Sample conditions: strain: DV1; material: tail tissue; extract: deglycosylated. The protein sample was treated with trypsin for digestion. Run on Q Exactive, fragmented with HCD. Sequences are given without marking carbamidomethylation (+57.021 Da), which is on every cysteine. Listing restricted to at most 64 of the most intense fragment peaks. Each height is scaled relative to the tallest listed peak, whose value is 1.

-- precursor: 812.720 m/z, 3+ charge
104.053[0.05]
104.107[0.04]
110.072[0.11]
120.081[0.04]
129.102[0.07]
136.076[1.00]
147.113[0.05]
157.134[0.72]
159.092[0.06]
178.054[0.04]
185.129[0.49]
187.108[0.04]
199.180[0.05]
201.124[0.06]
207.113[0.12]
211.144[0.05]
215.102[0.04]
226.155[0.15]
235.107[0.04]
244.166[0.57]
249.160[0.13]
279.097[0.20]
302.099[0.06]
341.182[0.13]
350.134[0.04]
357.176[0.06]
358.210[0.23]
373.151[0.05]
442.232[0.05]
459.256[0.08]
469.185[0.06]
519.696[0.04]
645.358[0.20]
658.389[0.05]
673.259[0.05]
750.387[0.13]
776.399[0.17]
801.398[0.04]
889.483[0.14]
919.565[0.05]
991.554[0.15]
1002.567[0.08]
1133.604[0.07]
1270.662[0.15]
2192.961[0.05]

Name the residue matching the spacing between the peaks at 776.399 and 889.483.
gap=113.084; residue=leucine or isoleucine (L/I); residue mass=113.084

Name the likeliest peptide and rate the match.
IAYDEGWMAEHMLIMSVTNPK 0.99

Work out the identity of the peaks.
136.076 → imm Y
157.134 → a2
244.166 → y2
185.129 → b2
358.210 → y3
279.097 → int YD
645.358 → y6
776.399 → y7
226.155 → y2-H2O
1270.662 → y11
889.483 → y8
341.182 → y3-NH3
207.113 → int AY-CO
110.072 → imm H
1002.567 → y9
459.256 → y4
129.102 → y1-H2O
1133.604 → y10
201.124 → int VT
469.185 → int MAEH
159.092 → imm W
302.099 → int DEG
104.053 → imm M
147.113 → y1
373.151 → int EGW
442.232 → y4-NH3
801.398 → y14 2+
235.107 → int AY
187.108 → int SV
350.134 → int AYD

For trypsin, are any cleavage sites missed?
No, none.

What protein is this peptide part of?
Uncharacterized protein (BOX15_Mlig007627g1, A0A267ENW8), residues 264 to 284; number of other genes with the same peptide: 2.